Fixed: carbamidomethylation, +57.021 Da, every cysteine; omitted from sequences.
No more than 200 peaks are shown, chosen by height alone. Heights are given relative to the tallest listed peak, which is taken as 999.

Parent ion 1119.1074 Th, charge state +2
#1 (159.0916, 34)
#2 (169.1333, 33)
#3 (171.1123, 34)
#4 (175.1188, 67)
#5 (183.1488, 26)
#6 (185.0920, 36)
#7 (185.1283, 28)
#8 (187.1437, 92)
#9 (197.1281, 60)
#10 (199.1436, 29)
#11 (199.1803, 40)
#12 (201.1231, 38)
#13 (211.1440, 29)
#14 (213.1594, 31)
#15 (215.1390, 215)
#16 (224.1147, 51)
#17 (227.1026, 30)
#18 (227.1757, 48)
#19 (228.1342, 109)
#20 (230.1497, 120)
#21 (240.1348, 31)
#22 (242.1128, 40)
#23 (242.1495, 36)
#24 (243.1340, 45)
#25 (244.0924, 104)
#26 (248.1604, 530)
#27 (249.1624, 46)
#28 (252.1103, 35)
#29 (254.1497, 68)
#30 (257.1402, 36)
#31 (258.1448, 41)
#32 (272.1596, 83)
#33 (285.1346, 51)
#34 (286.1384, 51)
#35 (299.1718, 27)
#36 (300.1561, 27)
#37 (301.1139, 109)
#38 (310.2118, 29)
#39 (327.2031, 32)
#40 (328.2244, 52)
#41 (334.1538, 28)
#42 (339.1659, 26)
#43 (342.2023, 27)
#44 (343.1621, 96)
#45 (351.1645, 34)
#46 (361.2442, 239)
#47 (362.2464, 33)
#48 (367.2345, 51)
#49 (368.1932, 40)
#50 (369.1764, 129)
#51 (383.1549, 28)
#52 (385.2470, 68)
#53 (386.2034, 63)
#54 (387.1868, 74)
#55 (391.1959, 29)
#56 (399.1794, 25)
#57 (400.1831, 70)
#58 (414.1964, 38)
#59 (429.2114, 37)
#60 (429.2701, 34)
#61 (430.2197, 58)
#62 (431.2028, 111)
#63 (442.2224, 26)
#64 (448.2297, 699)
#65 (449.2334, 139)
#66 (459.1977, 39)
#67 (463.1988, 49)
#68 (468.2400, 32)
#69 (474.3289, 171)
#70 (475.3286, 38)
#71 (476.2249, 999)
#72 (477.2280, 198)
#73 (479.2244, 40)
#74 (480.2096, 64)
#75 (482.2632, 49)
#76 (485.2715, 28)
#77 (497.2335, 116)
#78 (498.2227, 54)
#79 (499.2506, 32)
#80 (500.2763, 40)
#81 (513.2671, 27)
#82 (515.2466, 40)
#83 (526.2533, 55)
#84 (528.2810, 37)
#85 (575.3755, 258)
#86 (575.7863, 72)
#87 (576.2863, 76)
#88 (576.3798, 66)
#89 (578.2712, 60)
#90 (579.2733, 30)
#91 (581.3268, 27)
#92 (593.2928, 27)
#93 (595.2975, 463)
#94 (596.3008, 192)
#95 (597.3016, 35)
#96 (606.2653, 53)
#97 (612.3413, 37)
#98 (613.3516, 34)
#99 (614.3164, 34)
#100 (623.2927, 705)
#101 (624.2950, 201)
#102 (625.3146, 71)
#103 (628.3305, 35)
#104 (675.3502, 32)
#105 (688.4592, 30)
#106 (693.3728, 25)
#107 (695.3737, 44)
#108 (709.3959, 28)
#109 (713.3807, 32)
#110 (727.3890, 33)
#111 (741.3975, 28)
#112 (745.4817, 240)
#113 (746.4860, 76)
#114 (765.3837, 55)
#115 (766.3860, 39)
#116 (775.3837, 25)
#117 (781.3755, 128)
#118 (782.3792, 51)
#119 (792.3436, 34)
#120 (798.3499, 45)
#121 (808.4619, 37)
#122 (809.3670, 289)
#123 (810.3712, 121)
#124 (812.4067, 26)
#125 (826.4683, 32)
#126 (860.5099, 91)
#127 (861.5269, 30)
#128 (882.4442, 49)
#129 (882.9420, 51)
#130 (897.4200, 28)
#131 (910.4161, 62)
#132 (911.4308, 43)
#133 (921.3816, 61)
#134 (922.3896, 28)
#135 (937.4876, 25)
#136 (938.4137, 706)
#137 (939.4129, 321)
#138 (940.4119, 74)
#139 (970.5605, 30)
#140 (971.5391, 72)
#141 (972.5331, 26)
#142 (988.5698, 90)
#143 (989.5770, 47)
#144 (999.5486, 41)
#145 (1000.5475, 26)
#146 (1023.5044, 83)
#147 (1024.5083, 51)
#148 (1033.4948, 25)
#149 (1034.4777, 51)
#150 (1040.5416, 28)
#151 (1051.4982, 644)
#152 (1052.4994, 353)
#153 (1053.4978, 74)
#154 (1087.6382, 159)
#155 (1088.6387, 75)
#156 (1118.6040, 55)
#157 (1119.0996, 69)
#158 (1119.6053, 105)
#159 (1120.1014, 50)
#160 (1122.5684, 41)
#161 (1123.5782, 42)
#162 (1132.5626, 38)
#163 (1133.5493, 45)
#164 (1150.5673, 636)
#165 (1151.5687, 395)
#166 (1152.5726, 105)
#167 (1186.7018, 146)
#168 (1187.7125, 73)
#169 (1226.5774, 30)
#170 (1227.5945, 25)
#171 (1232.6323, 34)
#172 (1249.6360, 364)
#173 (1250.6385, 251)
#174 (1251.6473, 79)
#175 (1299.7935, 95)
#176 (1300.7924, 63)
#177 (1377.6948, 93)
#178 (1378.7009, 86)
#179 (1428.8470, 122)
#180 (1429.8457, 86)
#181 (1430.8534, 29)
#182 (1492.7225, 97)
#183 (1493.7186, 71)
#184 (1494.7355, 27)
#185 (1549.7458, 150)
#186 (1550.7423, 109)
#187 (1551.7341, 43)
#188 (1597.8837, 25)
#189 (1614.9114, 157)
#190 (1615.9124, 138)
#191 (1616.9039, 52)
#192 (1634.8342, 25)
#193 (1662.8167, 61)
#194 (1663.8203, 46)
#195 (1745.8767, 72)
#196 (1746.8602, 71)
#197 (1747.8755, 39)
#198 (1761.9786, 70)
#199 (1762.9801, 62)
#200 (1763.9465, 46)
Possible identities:
1. [Gln->pyro-Glu]-QLNHFWEIVVQDGITLITK, 0.99
Modified residues: cyclisation to pyroglutamate on the N-terminus | Theoretical neutral mass: 2236.1892 Da | Error: +4.9 ppm | Bonds covered: 15 of 18 | Protein: X-ray repair cross-complementing protein 5 (XRCC5, P13010) | Position in protein: 670-688
Annotation:
mz,ion
159.0916,W immonium
171.1123,internal GI
187.1437,internal IT-CO
197.1281,a2
199.1436,internal VV
199.1803,internal LI-CO
213.1594,internal IV
215.1390,internal IT
224.1147,internal NH-CO
227.1757,internal LI
228.1342,internal LN
230.1497,y2-H2O
243.1340,internal EI
244.0924,internal QD
248.1604,y2
249.1624,y2 isotope
252.1103,internal NH
254.1497,internal GIT-H2O
257.1402,internal HF-CO
272.1596,internal GIT
285.1346,internal HF
286.1384,internal DGI
301.1139,internal QDG
310.2118,internal ITL-H2O
327.2031,internal VVQ
328.2244,internal ITL
334.1538,internal FW
339.1659,b3
342.2023,internal EIV
343.1621,internal VQD
361.2442,y3
362.2464,y3 isotope
385.2470,internal GITL
387.1868,internal DGIT
399.1794,internal NHF
400.1831,internal VQDG
414.1964,internal QDGI
429.2114,internal WEI
429.2701,internal TLIT
448.2297,a4
449.2334,a4 isotope
459.1977,b4-NH3
463.1988,internal FWE
474.3289,y4
475.3286,y4 isotope
476.2249,b4
477.2280,b4 isotope
528.2810,internal WEIV
575.3755,y5
575.7863,b9^2+
576.2863,b9^2+ isotope
576.3798,y5 isotope
595.2975,a5
596.3008,a5 isotope
597.3016,a5 2nd isotope
606.2653,b5-NH3
623.2927,b5
624.2950,b5 isotope
688.4592,y6
745.4817,y7
746.4860,y7 isotope
781.3755,a6
782.3792,a6 isotope
792.3436,b6-NH3
809.3670,b6
810.3712,b6 isotope
860.5099,y8
882.4442,b15^2+
882.9420,b15^2+ isotope
910.4161,a7
921.3816,b7-NH3
922.3896,b7-NH3 isotope
938.4137,b7
939.4129,b7 isotope
940.4119,b7 2nd isotope
970.5605,y9-H2O
971.5391,y9-NH3
988.5698,y9
989.5770,y9 isotope
1023.5044,a8
1024.5083,a8 isotope
1033.4948,b8-H2O
1034.4777,b8-NH3
1051.4982,b8
1052.4994,b8 isotope
1053.4978,b8 2nd isotope
1087.6382,y10
1088.6387,y10 isotope
1119.0996,prec^2+
1119.6053,prec^2+ isotope
1120.1014,prec^2+ 2nd isotope
1122.5684,a9
1123.5782,a9 isotope
1132.5626,b9-H2O
1133.5493,b9-NH3
1150.5673,b9
1151.5687,b9 isotope
1152.5726,b9 2nd isotope
1186.7018,y11
1187.7125,y11 isotope
1249.6360,b10
1250.6385,b10 isotope
1251.6473,b10 2nd isotope
1299.7935,y12
1300.7924,y12 isotope
1377.6948,b11
1378.7009,b11 isotope
1492.7225,b12
1493.7186,b12 isotope
1549.7458,b13
1550.7423,b13 isotope
1551.7341,b13 2nd isotope
1597.8837,y14-NH3
1614.9114,y14
1615.9124,y14 isotope
1616.9039,y14 2nd isotope
1634.8342,a14
1662.8167,b14
1663.8203,b14 isotope
1745.8767,b15-H2O
1761.9786,y15
1762.9801,y15 isotope

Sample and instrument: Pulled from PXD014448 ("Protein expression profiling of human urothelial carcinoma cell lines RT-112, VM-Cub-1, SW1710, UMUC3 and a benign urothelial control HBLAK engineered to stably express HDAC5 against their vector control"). The specimen is from Homo sapiens. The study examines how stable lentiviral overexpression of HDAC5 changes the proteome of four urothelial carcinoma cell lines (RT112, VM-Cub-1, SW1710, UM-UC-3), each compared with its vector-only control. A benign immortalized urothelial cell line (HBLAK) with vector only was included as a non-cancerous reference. Sample details: strain: UM-UC-3; material: cultured cells; genotype: HDAC5 overexpression (lentiviral); health: urothelial carcinoma; medium: DMEM GlutaMAX with 10% fetal calf serum. Enzymatic digestion was performed using trypsin. For these measurements the instrument was Q Exactive and fragmentation was done by HCD.